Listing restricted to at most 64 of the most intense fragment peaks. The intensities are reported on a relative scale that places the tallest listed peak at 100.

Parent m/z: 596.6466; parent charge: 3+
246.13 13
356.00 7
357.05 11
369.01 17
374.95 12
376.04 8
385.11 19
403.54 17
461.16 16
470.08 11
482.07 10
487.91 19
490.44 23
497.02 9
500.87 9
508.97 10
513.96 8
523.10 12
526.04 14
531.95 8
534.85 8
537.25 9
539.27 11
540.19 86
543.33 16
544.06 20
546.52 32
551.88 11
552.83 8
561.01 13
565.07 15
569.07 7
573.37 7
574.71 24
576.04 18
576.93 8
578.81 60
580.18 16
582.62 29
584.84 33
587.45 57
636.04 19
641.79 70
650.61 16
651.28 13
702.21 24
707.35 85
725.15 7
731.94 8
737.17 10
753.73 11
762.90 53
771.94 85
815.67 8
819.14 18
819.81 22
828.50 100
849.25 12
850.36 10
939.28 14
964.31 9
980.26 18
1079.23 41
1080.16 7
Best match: (+229.16)-ATYATSDFTLLELN 90%
Formula: C78[13C]4H127N16[15N]O27 | Monoisotopic mass: 1786.9192 Da | Error: -0.7 ppm | Protein: Protease 1 (P15636) | Location: 312-325 | Observed mass: 1786.918 Da | Peptide ends: one end was not made by the enzyme | Residues whose order the peaks leave open: A1-Y3, T9-L10
Marked peaks:
246.13 13 ?
356.00 7 ?
357.05 11 ?
369.01 17 ?
374.95 12 y3
376.04 8 ?
385.11 19 ?
403.54 17 ?
461.16 16 b7-H2O++
470.08 11 b7++ or y4-H2O
482.07 10 ?
487.91 19 y4
490.44 23 ?
497.02 9 ?
500.87 9 ?
508.97 10 ?
513.96 8 ?
523.10 12 ?
526.04 14 ?
531.95 8 ?
534.85 8 ?
537.25 9 ?
539.27 11 ?
540.19 86 ?
543.33 16 ?
544.06 20 ?
546.52 32 ?
551.88 11 ?
552.83 8 ?
561.01 13 ?
565.07 15 b3
569.07 7 ?
573.37 7 ?
574.71 24 ?
576.04 18 ?
576.93 8 ?
578.81 60 ?
580.18 16 ?
582.62 29 ?
584.84 33 ?
587.45 57 ?
636.04 19 b4
641.79 70 b10-H2O++
650.61 16 b10++
651.28 13 ?
702.21 24 y6
707.35 85 b11++
725.15 7 ?
731.94 8 ?
737.17 10 b5
753.73 11 ?
762.90 53 b12-H2O++
771.94 85 b12++
815.67 8 ?
819.14 18 ?
819.81 22 ?
828.50 100 b13++
849.25 12 y7
850.36 10 ?
939.28 14 b7
964.31 9 y8
980.26 18 ?
1079.23 41 ?
1080.16 7 ?

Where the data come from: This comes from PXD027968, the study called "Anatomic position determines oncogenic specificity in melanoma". The sample was obtained from Homo sapiens. Recorded for this sample: strain: WM3918; material: melanoma cells; genotype: CRKL overexpression; extract: anti-V5 immunoprecipitation; multiplexed groups: V5-tagged CRKL bait (6 replicates) and untagged CRKL control (5 replicates). Protein cleavage by trypsin. Instrument: Orbitrap Fusion Lumos, CID. Expect fragment mass errors of up to 0.5 m/z.